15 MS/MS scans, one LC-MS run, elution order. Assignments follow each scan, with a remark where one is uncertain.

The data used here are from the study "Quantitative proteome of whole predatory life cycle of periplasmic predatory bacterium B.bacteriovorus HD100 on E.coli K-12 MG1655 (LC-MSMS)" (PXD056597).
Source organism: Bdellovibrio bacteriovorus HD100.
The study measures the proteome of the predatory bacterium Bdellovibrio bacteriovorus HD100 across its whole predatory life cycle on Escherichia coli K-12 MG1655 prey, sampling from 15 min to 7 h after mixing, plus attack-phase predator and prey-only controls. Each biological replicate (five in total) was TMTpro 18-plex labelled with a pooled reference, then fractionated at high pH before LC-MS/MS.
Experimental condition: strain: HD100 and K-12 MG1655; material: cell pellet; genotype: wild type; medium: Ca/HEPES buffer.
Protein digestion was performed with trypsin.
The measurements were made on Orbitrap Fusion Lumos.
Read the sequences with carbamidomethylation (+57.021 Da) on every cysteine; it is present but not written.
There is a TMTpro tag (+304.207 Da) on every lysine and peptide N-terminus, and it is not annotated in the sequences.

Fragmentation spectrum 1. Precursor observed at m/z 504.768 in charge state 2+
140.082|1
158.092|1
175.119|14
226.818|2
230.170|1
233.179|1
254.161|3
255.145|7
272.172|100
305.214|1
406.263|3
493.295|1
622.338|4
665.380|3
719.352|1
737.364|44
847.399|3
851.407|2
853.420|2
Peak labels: none
Likeliest peptide: no reliable match

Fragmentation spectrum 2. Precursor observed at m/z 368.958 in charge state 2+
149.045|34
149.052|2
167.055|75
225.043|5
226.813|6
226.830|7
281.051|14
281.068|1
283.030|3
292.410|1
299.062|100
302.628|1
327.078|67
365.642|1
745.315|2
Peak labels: none
Likeliest peptide: no reliable match

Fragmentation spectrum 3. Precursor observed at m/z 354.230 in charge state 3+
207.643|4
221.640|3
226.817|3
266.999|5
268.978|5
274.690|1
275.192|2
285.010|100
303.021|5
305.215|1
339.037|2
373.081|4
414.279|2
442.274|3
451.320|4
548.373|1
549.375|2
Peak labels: none
Likeliest peptide: none found

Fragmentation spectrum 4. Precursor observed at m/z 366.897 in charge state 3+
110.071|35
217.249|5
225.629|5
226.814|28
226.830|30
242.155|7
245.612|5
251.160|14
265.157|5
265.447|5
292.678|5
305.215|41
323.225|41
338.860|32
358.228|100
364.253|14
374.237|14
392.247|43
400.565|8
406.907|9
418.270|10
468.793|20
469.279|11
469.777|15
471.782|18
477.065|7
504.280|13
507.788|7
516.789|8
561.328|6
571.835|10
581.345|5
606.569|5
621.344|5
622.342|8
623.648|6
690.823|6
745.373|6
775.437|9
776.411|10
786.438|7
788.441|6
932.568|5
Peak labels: none
Likeliest peptide: unidentified

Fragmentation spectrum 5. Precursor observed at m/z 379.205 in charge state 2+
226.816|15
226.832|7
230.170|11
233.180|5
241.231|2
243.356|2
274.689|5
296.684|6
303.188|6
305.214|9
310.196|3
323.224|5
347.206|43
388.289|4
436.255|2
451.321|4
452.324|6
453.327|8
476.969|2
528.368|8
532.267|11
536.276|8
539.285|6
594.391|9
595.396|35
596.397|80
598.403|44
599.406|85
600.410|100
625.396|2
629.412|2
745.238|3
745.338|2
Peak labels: none
Likeliest peptide: no peptide assigned

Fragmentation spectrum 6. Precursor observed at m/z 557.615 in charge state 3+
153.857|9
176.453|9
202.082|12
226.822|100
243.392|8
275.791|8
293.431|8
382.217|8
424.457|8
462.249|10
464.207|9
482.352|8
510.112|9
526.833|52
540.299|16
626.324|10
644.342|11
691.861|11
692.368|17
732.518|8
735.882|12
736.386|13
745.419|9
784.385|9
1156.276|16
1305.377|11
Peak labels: none
Likeliest peptide: unassigned

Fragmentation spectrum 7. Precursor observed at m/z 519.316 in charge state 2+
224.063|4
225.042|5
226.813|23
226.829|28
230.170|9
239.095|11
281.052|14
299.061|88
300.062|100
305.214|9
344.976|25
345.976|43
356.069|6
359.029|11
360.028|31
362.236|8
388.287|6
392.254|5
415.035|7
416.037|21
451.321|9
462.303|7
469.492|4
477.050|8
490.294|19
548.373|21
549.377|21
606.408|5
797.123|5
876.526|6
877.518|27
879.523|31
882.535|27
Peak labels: none
Likeliest peptide: no reliable match

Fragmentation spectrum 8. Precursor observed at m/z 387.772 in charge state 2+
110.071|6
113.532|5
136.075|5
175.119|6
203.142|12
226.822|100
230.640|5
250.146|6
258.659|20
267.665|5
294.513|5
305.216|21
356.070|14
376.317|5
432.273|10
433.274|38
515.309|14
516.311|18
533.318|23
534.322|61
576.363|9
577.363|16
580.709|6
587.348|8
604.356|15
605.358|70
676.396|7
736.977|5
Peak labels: none
Likeliest peptide: none found

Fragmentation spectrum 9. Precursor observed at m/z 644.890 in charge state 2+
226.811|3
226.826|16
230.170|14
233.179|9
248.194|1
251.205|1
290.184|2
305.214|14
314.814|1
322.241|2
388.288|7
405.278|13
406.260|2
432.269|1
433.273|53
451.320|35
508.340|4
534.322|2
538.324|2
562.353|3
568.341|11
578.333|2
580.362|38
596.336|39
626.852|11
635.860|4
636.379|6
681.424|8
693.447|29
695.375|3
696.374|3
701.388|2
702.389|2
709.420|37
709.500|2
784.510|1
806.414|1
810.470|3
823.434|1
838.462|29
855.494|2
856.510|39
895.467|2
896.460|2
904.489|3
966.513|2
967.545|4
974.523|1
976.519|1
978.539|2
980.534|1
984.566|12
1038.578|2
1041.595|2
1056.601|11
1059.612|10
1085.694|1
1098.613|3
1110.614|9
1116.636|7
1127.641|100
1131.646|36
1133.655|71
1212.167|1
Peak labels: none
Likeliest peptide: no confident match

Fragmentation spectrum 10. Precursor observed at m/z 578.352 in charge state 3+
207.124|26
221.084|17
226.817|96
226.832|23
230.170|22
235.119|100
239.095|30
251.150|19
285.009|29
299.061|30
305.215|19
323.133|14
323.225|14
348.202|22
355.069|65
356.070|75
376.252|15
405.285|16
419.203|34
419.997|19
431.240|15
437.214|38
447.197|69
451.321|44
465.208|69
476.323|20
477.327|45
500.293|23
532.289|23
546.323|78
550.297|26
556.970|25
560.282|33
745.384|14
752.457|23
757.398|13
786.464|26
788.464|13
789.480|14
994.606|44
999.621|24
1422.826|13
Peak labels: none
Likeliest peptide: unassigned

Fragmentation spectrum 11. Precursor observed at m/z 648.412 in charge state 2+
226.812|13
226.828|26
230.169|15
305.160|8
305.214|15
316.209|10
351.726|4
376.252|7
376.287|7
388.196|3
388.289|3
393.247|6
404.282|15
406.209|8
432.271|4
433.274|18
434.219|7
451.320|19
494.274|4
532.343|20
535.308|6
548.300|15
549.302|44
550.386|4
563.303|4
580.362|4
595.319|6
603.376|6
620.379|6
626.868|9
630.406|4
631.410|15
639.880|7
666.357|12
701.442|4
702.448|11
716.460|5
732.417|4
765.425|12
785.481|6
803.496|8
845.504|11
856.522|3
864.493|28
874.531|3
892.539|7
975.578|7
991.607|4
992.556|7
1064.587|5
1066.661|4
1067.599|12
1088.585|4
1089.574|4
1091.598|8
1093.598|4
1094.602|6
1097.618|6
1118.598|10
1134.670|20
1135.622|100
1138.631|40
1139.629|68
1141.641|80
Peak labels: 305.214 (cleaved tag), 376.252 (b1), 433.274 (b2), 451.320 (y1), 532.343 (b3), 580.362 (y2), 716.460 (b5), 845.504 (b6)
Likeliest peptide: AGVIAEK (35%); none of these (65%)
Probable second peptide in the scan: QVVATATFR/2 at m/z 648.88, with 494.274 (y4), 595.319 (y5), 631.410 (b3), 666.357 (y6), 702.448 (b4), 765.425 (y7), 803.496 (b5), 864.493 (y8), 874.531 (b6), 975.578 (b7)

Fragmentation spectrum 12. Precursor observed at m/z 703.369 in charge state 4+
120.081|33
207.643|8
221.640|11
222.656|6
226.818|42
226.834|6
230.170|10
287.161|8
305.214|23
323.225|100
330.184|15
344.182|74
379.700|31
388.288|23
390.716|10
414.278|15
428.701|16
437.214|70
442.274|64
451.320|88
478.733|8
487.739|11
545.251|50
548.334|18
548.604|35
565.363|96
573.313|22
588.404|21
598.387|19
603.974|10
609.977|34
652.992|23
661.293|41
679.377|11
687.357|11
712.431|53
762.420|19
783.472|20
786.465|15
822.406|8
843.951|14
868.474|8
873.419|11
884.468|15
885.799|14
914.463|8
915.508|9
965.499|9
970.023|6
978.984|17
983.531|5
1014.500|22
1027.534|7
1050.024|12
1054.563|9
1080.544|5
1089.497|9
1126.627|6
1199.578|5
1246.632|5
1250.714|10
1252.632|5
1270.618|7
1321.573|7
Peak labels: none
Likeliest peptide: none found

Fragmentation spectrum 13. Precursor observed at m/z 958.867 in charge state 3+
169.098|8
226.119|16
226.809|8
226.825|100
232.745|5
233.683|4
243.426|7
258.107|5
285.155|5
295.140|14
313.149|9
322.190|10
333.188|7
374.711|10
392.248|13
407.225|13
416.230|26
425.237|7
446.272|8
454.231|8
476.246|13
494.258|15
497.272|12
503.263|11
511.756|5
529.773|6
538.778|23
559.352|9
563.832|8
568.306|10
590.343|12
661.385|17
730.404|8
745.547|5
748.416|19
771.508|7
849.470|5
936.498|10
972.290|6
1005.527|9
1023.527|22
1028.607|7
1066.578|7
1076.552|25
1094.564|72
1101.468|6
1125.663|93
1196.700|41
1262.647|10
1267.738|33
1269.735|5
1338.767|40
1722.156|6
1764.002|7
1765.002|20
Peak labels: none
Likeliest peptide: no reliable match

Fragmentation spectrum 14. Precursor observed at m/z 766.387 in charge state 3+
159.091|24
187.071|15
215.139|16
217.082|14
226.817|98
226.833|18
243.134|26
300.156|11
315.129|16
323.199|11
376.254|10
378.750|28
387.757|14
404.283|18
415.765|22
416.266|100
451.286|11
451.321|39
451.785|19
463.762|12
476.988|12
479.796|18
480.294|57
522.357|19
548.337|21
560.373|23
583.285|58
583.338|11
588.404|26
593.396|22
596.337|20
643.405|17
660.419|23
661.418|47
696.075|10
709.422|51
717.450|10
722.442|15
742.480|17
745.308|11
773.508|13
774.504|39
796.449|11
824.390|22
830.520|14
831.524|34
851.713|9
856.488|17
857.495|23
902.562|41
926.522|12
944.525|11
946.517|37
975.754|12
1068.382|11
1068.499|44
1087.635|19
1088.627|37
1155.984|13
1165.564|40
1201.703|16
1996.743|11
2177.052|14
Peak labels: 159.091 (W immonium), 404.283 (b1), 583.285 (y10^2), 588.404 (b3), 717.450 (b4), 824.390 (y7), 946.517 (b6), 1165.564 (y10)
Likeliest peptide: VLAEDNWPPFSYVENGR (90%)
Probable second peptide in the scan: LAATIGAGELEIA/2 at m/z 766.95, with 560.373 (b3), 661.418 (b4), 774.504 (b5), 831.524 (b6), 902.562 (b7), 1088.627 (b9)

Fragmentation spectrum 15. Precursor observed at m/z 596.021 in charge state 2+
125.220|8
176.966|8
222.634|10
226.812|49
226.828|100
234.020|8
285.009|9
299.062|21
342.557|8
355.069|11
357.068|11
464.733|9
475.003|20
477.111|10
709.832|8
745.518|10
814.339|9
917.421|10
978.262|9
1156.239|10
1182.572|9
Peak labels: none
Likeliest peptide: no confident match